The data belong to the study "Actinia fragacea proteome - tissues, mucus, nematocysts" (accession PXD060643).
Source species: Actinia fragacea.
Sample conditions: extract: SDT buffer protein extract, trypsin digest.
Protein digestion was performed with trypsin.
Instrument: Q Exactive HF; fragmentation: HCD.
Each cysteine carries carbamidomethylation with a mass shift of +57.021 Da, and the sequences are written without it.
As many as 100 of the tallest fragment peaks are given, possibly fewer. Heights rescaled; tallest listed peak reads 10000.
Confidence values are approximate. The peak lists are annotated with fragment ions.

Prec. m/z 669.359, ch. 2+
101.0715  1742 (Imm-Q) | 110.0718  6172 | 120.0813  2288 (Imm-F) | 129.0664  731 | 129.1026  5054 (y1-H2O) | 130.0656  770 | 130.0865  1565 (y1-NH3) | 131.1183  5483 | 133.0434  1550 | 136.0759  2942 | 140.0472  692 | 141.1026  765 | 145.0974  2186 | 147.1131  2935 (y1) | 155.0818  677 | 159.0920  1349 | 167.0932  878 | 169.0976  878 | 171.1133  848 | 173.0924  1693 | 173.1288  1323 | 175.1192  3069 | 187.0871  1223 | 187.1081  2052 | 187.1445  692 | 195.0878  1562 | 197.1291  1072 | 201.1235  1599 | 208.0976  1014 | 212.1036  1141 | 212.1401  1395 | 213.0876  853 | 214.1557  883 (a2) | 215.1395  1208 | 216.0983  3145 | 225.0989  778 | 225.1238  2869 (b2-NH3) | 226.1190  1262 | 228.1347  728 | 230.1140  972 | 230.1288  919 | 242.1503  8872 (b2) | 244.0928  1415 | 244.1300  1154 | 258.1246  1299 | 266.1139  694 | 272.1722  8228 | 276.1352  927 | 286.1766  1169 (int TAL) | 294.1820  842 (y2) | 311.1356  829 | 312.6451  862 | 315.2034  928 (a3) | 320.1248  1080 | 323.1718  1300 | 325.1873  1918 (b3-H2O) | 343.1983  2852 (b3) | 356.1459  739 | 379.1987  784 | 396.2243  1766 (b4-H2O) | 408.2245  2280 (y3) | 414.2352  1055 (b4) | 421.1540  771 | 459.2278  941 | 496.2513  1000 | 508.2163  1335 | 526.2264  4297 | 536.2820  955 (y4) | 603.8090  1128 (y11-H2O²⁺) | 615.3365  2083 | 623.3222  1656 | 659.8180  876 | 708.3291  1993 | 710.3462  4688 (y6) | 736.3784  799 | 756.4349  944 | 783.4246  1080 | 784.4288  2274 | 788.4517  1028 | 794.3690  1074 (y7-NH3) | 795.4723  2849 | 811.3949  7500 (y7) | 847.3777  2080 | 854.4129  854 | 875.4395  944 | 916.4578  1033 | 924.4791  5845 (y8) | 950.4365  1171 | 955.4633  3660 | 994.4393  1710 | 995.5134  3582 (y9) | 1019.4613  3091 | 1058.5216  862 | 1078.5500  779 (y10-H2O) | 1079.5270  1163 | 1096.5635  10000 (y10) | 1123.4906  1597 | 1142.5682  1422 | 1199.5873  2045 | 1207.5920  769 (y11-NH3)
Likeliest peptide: LQTALTSSQNFK (99%)
Elemental formula: C58H96N16O20; Monoisotopic mass: 1336.6987 Da; Share of listed intensity explained: 39%; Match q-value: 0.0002; Protein: Nesprin-1-like (LOC116308019, A0A6P8J3K3); Residues: 1785-1796; Precursor neutral mass: 1336.703 Da